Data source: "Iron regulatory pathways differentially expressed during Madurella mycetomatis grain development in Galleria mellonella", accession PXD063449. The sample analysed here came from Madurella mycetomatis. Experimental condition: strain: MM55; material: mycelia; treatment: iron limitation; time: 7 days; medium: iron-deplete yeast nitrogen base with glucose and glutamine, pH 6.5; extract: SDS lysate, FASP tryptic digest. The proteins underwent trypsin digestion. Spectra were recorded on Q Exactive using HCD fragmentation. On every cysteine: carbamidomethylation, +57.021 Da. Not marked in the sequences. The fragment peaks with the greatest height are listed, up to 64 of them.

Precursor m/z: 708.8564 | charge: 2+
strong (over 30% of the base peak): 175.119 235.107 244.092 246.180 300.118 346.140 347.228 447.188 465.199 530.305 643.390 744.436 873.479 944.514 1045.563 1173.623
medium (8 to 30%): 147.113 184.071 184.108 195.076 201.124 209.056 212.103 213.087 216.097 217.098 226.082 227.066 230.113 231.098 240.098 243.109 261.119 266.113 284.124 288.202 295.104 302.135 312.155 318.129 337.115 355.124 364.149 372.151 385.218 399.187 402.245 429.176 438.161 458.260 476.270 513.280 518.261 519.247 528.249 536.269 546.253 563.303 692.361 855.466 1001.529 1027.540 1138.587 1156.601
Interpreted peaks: 175.119 is y1 | 212.103 is int. QT-H2O | 213.087 is int. ET-H2O | 216.097 is a2 | 226.082 is b2-H2O | 227.066 is b2-NH3 | 230.113 is int. QT | 231.098 is int. ET | 243.109 is int. QN | 244.092 is b2 | 284.124 is int. TAE-H2O | 288.202 is y2 | 302.135 is int. TAE | 355.124 is b3-NH3 | 372.151 is b3 | 385.218 is y3-NH3 | 402.245 is y3 | 513.280 is y4-NH3 | 530.305 is y4 | 643.390 is y5 | 744.436 is y6 | 855.466 is y7-H2O | 873.479 is y7 | 944.514 is y8 | 1045.563 is y9 | 1156.601 is y10-NH3 | 1173.623 is y10
Top candidate: DQQTAETIQNIR
Match confidence: 0.99
Molecular formula: C57H97N19O23
Theoretical neutral mass: 1415.7005 Da
Bonds covered: 10 of 11
Protein: 60S ribosomal protein L13 (MMYC01_210216, A0A175VQB2)
Residues: 140-151
Observed mass: 1415.698 Da